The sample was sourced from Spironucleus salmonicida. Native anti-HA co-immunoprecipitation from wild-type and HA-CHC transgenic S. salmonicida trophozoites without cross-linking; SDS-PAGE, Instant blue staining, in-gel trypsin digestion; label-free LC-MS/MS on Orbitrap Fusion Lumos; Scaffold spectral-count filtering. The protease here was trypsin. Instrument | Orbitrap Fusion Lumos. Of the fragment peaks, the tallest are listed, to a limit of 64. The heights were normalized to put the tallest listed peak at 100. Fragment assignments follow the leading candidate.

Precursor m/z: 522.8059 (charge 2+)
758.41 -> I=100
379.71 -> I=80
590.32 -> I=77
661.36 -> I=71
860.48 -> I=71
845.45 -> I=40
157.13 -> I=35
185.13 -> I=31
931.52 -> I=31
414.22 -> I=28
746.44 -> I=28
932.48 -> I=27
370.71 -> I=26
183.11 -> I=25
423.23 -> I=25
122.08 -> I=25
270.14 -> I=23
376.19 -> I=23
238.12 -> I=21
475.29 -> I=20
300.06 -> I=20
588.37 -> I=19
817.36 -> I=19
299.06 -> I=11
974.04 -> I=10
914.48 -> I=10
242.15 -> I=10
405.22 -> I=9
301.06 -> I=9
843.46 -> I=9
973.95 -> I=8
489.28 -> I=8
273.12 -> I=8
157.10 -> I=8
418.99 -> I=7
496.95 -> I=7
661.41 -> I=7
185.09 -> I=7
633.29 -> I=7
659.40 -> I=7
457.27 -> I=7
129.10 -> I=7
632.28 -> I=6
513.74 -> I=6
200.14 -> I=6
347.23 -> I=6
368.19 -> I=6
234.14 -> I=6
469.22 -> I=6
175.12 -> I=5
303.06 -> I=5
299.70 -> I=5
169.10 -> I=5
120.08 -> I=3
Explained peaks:
y_2 +SK 234.14
y_3 +I 347.23
y_4 +Q 475.29
y_5 +I 588.37
y_6 +A 659.40
y_7 +S 746.44
y_8 +N 860.48
y_9 +A 931.52
b_2 +IA 185.13
y_1-H2O 129.10
y_4-H2O 457.27
y_8-NH3 843.46
y_9-NH3 914.48
b_4-H2O 368.19
a_2 157.13
ANS internal 273.12
Peptide: IANSAIQISK
Confidence: 99%
PTMs: none
Chemical formula: C45H81N13O15
Intensity explained: 28%
Backbone bonds with an ion: 8 of 9
From protein: Uncharacterized protein (SS50377_12226, V6LTB9)
Location: 392-401
Neutral mass: 1043.597 Da
Residues the ladder does not order: S9-K10
Probably co-isolated: LSSPATLNSR (2+, m/z 523.28): y_1 175.12, y_3 376.19, y_4 489.28, y_5 590.32, y_6 661.36, y_7 758.41, y_8 845.45, y_9 932.48